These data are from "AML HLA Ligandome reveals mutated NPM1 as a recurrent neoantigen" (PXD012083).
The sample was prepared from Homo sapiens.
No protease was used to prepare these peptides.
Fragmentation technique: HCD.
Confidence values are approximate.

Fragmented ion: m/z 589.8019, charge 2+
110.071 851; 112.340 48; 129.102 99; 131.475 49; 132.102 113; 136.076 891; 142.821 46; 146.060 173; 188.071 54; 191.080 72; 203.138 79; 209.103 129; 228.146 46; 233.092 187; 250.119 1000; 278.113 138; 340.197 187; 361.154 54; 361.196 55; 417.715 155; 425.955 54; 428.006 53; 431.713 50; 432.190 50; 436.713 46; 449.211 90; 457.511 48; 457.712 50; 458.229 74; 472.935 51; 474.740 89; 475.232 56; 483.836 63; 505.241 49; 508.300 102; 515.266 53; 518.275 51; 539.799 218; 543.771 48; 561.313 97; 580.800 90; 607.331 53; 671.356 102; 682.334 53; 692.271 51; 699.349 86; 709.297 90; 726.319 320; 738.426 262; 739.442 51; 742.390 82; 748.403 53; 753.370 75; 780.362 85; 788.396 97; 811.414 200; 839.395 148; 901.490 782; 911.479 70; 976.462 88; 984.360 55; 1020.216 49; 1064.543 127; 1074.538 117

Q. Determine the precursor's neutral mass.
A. First m/z − 1.00728, then × 2: 1177.589 Da.

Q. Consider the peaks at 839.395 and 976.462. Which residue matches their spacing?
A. The match is histidine (H): gap 137.067, residue mass 137.059.

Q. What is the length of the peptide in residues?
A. It has 9 residues.

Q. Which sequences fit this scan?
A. NYYERIHAL 99%

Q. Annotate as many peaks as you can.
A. 110.071 imm. H; 132.102 y1; 136.076 imm. Y; 203.138 y2; 209.103 internal HA; 250.119 a2; 278.113 b2; 340.197 y3; 361.196 y6-17^2; 449.211 internal YER; 580.800 precursor-18^2; 709.297 b5-17; 726.319 b5; 738.426 y6; 839.395 b6; 901.490 y7; 976.462 b7; 1064.543 y8

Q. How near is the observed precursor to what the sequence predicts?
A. The m/z should be 589.8013 in theory, so the error is +1.1 ppm.

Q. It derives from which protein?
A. SLAM family member 5 (CD84, Q9UIB8), residues 80 to 88.

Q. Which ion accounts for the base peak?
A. The m/z 250.119 peak is a2, meaning the first 2 residues (NY), charge 1+, minus CO.